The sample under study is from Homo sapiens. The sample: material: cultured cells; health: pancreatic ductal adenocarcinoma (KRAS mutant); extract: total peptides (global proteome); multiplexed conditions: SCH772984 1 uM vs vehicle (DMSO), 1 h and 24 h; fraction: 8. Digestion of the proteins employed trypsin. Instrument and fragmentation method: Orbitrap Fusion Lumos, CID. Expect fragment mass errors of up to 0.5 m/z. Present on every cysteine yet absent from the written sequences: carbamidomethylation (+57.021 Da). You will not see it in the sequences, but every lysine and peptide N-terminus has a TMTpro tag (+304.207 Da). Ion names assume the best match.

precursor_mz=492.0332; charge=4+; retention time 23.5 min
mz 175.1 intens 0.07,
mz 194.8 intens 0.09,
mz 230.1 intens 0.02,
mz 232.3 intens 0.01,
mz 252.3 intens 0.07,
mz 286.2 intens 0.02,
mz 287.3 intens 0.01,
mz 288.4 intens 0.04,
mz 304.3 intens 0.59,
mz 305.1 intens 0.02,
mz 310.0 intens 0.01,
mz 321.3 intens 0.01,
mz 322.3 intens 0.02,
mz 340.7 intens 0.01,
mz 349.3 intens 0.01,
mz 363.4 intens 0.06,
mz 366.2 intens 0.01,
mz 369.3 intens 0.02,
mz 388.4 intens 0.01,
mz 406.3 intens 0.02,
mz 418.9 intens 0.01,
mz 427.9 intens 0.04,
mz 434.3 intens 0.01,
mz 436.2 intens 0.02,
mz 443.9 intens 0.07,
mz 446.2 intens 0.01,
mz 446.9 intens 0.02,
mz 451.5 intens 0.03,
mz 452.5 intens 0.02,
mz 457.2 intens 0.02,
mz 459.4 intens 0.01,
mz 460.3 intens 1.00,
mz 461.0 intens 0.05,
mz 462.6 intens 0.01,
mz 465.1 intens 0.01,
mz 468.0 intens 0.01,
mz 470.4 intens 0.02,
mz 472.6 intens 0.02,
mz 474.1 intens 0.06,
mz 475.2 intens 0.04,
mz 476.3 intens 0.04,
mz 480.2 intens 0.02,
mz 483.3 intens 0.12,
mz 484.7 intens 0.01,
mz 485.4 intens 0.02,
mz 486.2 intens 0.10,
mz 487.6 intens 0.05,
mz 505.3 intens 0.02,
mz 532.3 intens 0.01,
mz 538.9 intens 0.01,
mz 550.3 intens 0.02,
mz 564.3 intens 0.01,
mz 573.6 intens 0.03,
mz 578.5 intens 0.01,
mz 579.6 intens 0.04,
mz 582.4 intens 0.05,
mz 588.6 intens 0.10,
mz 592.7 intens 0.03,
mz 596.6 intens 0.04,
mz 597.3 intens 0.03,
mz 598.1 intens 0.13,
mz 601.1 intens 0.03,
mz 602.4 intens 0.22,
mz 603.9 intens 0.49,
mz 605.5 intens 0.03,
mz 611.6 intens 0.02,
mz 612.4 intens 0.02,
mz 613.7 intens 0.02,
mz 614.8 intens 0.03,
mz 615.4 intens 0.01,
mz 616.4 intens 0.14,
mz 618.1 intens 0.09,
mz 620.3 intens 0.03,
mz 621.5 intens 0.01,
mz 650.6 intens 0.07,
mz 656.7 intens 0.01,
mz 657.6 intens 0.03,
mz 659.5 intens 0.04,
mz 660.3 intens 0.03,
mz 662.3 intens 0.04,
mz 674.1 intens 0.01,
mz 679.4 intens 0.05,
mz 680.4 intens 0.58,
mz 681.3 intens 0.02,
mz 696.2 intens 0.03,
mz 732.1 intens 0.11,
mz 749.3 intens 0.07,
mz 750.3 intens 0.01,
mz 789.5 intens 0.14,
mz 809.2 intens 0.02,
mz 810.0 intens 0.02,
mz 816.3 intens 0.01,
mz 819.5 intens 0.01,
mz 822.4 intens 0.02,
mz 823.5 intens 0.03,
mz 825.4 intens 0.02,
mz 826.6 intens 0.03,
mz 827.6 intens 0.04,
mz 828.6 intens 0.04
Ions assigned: 175.1: y1 | 194.8: y3++ | 486.2: y4-NH3 | 618.1: b8++ or y5 | 732.1: b10++ | 789.5: b11++
Top hit: KGPGAGSALDDGRR (very likely)
Calculated mass: 1964.1049 Da | Mass error: -0.6 ppm | Intensity explained: 10% | Bond coverage: 3 of 13 | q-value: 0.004 | Source protein: AP-2 complex subunit alpha-1 (AP2A1, O95782)